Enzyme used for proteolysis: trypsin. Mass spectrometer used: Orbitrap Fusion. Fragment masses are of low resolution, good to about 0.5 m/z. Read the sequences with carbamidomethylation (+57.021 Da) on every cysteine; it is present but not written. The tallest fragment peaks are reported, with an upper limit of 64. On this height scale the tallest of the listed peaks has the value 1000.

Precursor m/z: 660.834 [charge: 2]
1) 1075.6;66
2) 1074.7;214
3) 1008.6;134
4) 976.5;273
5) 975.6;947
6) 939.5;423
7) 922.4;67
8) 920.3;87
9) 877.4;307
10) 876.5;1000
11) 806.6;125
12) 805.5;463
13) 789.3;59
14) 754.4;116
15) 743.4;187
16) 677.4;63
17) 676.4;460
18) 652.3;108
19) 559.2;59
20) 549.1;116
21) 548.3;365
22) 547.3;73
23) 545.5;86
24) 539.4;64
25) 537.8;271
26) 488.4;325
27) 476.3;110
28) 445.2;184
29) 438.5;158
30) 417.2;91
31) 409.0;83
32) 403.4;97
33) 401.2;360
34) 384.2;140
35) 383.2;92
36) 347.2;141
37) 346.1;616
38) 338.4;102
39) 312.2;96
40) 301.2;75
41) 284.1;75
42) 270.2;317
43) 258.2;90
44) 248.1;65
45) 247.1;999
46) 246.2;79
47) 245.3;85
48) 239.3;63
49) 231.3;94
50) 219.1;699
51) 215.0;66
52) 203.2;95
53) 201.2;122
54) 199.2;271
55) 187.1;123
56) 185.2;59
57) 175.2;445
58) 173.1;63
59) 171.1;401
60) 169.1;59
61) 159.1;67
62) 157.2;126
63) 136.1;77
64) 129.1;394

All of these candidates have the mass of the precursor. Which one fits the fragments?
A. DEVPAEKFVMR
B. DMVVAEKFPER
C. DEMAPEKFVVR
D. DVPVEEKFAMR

DMVVAEKFPER, labeled B. In terms of matched b and y ions, the counts are 2 for A, 17 for B, 3 for C and 4 for D.

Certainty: 99%
Fragment matches:
157.2 → y1-H2O
175.2 → y1
219.1 → a2
247.1 → b2
346.1 → b3
383.2 → y3-H2O
384.2 → y3-NH3
401.2 → y3
403.4 → y6²⁺
417.2 → a4
445.2 → b4
488.4 → y8²⁺
537.8 → y9²⁺
548.3 → y4
549.1 → y4+i
676.4 → y5
677.4 → y5+i
805.5 → y6
806.6 → y6+i
876.5 → y7
877.4 → y7+i
975.6 → y8
976.5 → y8+i
1074.7 → y9
1075.6 → y9+i